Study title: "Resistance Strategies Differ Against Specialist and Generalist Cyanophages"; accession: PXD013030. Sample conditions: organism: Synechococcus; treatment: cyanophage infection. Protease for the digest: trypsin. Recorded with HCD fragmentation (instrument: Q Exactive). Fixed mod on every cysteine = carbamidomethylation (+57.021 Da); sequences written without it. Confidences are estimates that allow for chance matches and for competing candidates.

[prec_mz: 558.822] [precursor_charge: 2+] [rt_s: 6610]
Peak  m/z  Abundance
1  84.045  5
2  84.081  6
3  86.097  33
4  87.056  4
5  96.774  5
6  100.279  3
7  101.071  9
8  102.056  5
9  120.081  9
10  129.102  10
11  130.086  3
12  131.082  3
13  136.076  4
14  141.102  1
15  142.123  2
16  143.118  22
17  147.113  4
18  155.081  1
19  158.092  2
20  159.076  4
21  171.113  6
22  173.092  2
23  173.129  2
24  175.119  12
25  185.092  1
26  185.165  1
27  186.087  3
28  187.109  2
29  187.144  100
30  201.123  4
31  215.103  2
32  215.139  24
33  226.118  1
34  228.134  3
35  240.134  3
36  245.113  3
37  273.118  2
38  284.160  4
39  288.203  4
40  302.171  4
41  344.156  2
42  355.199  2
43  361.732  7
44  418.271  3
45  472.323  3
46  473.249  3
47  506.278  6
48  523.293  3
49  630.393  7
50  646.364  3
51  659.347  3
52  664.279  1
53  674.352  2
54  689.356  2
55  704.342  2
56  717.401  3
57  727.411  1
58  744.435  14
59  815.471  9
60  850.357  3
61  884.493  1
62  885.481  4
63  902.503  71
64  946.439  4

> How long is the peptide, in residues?
Peptide length = 11 residues.

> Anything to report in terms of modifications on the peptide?
No modifications to list.

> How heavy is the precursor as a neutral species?
1115.629 Da [(m/z − 1.00728) × 2].

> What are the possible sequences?
TISANASAIIR [99%]

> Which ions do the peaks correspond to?
86.10: imm L/I | 87.06: imm N | 131.08: internal-SA-CO | 158.09: y(1)-NH3 | 159.08: internal-SA | 173.13: internal-IS-CO | 175.12: y(1) | 186.09: internal-AN | 187.14: a(2) | 201.12: internal-IS | 215.14: b(2) | 273.12: internal-SAN | 284.16: b(3)-H2O | 288.20: y(2) | 302.17: b(3) | 344.16: internal-SANA | 355.20: b(4)-H2O | 472.32: y(4) | 630.39: y(6) | 727.41: y(7)-NH3 | 744.44: y(7) | 815.47: y(8) | 884.49: y(9)-H2O | 885.48: y(9)-NH3 | 902.50: y(9)

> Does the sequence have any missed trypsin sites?
Zero.

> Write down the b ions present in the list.
b2 and b3.

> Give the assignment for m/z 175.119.
The signal at m/z 175.119 corresponds to y(1), namely the last residue (R), charge 1+.

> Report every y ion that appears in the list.
y1, y2, y4, y6, y7, y8 and y9.